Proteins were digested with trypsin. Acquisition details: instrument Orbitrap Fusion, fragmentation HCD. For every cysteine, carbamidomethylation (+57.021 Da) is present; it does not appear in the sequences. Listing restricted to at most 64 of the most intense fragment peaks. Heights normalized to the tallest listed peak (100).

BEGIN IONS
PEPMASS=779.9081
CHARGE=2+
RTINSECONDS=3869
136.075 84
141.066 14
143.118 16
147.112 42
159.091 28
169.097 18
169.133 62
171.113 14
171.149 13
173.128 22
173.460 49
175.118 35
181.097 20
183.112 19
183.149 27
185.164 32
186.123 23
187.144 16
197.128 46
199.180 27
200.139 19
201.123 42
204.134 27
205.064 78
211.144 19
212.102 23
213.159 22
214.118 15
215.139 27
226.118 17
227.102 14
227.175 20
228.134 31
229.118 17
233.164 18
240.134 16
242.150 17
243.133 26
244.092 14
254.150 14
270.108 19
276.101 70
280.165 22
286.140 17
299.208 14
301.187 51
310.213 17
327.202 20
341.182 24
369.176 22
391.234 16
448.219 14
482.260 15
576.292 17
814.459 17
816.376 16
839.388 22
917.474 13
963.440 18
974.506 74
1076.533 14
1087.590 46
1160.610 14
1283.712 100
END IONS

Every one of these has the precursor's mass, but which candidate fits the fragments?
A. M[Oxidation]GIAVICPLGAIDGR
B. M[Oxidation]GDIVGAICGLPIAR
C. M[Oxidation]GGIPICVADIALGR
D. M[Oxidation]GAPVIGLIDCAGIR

D, i.e. M[Oxidation]GAPVIGLIDCAGIR. Ion matches (b and y): 2 for A, 2 for B, 4 for C and 7 for D.

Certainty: highly likely
Fragment matches:
b2-CH4SO: 141.066
y1: 175.118
b2: 205.064
b3-CH4SO: 212.102
internal GAP: 226.118
internal AGI: 242.150
b3: 276.101
internal PVI: 310.213
y5: 576.292
y9: 974.506
y10: 1087.590
y12: 1283.712
Looks chimeric with: DGPVIIFPDDIKDN, 2+, precursor 779.39. Ions: b3 270.108, b4 369.176, b5 482.260, y7 816.376, y8 963.440